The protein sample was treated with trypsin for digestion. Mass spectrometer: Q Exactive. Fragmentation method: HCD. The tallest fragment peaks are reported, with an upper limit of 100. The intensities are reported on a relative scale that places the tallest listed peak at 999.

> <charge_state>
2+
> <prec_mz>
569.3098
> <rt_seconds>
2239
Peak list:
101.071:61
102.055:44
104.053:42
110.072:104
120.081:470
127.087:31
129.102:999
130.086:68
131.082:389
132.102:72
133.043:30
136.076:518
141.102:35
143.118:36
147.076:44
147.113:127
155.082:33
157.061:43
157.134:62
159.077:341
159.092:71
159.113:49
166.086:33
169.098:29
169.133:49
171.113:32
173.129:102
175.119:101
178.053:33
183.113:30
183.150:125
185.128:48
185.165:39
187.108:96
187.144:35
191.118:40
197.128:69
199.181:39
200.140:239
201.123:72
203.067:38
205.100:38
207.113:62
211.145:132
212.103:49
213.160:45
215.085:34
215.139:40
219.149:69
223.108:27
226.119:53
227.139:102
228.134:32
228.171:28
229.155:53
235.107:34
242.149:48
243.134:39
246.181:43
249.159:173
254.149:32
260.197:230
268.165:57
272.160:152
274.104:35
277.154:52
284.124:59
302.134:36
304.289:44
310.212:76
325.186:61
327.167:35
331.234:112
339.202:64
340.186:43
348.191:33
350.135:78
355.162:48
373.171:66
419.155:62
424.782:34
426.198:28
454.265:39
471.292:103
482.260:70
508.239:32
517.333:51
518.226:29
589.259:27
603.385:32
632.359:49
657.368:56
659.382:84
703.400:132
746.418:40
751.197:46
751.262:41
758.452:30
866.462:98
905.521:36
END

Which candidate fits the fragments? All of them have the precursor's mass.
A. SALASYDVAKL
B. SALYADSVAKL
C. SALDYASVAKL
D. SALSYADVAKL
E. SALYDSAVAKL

B - SALYADSVAKL. The matched b and y ions number 6 for A, 9 for B, 7 for C, 6 for D and 7 for E.

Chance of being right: 0.99
Assignments: 136.076 imm(Y), 131.082 a2, 159.077 b2, 260.197 y2, 272.160 b3, 703.400 y7, 331.234 y3, 866.462 y8, 350.135 internal YAD, 132.102 y1, 373.171 internal ADSV, 284.124 internal DSV-H2O, 517.333 y5, 632.359 y6, 302.134 internal DSV, 274.104 internal ADS, 348.191 internal ALY, 254.149 b3-H2O